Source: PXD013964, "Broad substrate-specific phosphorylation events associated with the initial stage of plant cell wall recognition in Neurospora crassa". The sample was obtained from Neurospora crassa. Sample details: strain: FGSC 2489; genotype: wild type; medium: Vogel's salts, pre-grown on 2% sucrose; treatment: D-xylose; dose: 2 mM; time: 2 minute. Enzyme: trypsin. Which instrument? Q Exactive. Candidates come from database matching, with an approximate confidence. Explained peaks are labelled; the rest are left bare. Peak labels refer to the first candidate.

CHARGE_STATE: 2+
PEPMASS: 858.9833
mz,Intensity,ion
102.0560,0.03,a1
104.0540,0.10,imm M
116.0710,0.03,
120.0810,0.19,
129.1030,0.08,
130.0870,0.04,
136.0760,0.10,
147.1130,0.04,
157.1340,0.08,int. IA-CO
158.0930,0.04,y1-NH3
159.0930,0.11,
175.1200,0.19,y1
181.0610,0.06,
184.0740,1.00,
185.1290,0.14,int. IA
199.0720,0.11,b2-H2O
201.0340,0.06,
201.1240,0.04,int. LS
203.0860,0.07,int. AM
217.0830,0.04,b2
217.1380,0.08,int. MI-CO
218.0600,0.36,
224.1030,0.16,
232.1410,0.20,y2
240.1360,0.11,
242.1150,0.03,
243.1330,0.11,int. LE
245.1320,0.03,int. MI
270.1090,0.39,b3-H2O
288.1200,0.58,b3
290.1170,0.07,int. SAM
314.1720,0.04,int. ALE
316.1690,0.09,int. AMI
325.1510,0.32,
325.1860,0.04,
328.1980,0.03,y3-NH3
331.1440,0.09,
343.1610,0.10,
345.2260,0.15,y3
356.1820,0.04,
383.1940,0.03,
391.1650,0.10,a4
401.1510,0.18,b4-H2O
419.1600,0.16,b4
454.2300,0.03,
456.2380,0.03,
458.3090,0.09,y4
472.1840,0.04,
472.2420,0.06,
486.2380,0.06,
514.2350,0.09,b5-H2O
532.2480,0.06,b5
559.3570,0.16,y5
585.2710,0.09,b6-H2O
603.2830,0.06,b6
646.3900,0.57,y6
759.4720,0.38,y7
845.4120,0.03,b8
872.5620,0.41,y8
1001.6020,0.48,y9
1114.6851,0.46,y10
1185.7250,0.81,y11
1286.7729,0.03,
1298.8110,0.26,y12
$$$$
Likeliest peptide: ESAMIALELLSTILGR - secure
Modifications: none | Mass error: +1.7 ppm | Explained intensity: 68% | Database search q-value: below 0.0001 | Organism: Neurospora crassa | Neutral mass: 1715.952 Da